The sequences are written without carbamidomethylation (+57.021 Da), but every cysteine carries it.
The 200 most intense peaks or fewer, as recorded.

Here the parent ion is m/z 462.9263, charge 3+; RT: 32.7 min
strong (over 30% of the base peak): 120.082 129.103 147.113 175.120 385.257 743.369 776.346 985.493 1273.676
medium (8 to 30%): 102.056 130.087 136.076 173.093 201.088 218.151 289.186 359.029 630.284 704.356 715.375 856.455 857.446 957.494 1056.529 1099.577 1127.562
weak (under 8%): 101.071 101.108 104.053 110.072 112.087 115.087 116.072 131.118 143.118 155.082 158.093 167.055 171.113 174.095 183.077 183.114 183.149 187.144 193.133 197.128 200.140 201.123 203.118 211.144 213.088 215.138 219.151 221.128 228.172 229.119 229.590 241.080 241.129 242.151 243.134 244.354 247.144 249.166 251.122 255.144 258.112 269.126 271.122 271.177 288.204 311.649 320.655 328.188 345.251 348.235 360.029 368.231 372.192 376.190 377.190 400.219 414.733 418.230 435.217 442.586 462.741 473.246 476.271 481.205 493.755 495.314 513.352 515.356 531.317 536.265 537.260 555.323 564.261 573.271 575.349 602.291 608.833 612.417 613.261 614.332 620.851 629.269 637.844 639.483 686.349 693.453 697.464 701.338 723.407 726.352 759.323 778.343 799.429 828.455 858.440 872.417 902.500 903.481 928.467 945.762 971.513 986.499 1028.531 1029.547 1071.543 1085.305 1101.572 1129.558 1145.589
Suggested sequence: IGASREEIIEAAK (confidence 99%)
Molecular formula: C59H103N17O21
Monoisotopic mass: 1385.7514 Da
Precursor error: +4.1 ppm
Explained intensity: 40%
Bonds covered: 10 of 12
Observed mass: 1385.757 Da
Order not fixed by the main ion series: S4-E6
What each peak is: 101.11 -> imm K, 102.06 -> imm E, 112.09 -> imm R-NH3, 129.10 -> y1-H2O, 130.09 -> y1-NH3, 143.12 -> a2, 147.11 -> y1, 171.11 -> b2, 200.14 -> y2-H2O, 201.12 -> y2-NH3, 218.15 -> y2, 219.15 -> y2 iso1, 242.15 -> b3, 271.18 -> y3-H2O, 289.19 -> y3, 372.19 -> b7++, 400.22 -> y4-H2O, 418.23 -> y4, 476.27 -> b9-H2O++, 531.32 -> y5, 608.83 -> y11++, 614.33 -> b6, 715.38 -> a7, 743.37 -> b7, 828.46 -> a8, 856.46 -> b8, 1273.68 -> y12

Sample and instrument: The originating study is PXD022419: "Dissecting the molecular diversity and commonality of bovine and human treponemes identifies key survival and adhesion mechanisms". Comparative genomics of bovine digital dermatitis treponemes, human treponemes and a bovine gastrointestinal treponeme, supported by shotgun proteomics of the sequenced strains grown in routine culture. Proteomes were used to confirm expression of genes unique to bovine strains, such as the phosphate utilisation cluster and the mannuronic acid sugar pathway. Recorded for this sample: material: cell pellet. For digestion, trypsin was used. The mass spectrometer was Q Exactive.